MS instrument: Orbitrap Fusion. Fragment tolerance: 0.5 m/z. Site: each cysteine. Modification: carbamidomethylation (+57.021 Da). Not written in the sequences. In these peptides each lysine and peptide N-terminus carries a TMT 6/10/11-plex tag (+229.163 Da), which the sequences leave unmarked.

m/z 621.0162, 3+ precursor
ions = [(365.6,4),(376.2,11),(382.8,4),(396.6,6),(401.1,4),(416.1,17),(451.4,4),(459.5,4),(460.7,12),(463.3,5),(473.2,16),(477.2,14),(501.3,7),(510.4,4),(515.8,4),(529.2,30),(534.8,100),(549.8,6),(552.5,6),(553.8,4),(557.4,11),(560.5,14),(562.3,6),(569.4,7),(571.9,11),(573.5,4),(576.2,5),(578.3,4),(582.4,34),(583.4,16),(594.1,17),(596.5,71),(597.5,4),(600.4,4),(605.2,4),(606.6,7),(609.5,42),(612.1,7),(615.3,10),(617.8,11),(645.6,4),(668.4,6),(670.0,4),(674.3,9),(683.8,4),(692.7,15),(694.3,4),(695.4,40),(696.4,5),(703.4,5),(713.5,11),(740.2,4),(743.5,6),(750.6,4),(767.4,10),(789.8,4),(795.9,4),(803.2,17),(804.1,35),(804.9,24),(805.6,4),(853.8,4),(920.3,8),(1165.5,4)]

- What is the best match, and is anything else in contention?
  GEIPS[+79.9663]PQLTRPK (99%)

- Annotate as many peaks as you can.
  {"376.2": "y1", "416.1": "b2", "460.7": "b7-H3PO4²⁺", "473.2": "y2", "529.2": "b3", "534.8": "y7²⁺", "557.4": "b8-H2O²⁺", "569.4": "y8-H3PO4²⁺", "609.5": "y8-H2O²⁺", "615.3": "precursor-H2O³⁺", "617.8": "y9-H3PO4²⁺", "674.3": "y10-H3PO4²⁺", "694.3": "b11-H3PO4²⁺", "713.5": "y4-NH3", "743.5": "b11²⁺"}

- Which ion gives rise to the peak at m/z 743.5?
  At m/z 743.5: b11²⁺, corresponding to the first 11 residues (GEIPSPQLTRP), charge 2+.

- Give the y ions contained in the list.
  y1, y2 and y7.